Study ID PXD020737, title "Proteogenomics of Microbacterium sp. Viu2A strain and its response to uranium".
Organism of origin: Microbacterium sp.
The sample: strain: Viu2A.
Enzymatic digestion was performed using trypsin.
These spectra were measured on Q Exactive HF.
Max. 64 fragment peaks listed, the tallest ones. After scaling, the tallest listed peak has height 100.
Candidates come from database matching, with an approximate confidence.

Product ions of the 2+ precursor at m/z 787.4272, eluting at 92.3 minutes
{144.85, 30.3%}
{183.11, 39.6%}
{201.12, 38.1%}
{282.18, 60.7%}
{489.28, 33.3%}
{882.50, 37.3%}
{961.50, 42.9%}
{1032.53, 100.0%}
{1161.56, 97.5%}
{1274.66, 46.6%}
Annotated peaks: 489.28 (y5) | 961.50 (y9) | 1032.53 (y10 +A) | 1161.56 (y11 +E) | 1274.66 (y12 +L) | 201.12 (b2 +VT) | 183.11 (b2-H2O) | 282.18 (b3-H2O)
Best hit: VTVLEAEETLGGSIR, good, 90%
Modified residues: none | Calculated mass: 1572.8359 Da | Precursor error: +2.5 ppm | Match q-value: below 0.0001 | Observed mass: 1572.840 Da | Order not fixed by the main ion series: V1-T2, E7-L10, G11-R15